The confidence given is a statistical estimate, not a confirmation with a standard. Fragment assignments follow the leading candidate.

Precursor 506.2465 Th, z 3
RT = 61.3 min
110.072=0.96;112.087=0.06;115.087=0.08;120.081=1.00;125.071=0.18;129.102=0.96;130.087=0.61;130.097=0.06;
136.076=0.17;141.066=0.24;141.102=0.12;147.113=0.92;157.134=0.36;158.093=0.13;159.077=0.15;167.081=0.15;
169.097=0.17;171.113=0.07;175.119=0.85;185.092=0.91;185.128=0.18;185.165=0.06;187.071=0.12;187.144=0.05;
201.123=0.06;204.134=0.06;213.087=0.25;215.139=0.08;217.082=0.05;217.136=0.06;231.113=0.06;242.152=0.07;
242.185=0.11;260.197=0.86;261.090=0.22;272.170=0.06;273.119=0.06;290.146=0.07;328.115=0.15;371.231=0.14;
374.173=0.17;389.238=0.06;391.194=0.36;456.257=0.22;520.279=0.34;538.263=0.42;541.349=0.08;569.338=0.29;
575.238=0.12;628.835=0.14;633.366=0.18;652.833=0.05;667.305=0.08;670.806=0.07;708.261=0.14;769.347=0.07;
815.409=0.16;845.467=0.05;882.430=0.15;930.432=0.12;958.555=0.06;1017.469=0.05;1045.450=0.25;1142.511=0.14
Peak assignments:
- 147.113: y1 +K
- 260.197: y2 +I
- 389.238: y3 +E
- 520.279: y4 +M
- 633.366: y5 +I
- 652.833: y11(2+)
- 213.087: b2 +DP
- 328.115: b3 +D
- 129.102: y1-18
- 130.087: y1-17
- 242.185: y2-18
- 371.231: y3-18
- 185.092: a2
- 374.173: internal IME
- 112.087: immonium R-17
Potential peptides:
- DPDDARDVIMEIK (0.99)
Mods: none; Neutral mass: 1515.718 Da; Order not fixed by the main ion series: D1-P2, D4-V8

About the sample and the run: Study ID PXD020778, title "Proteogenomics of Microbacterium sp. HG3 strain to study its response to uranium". The sample was sourced from Microbacterium sp. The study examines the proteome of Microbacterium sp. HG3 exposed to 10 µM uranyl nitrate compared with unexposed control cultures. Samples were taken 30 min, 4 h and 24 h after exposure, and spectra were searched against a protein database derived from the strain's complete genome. Sample details: strain: HG3. Proteolysis: trypsin. Acquisition was done on Q Exactive HF.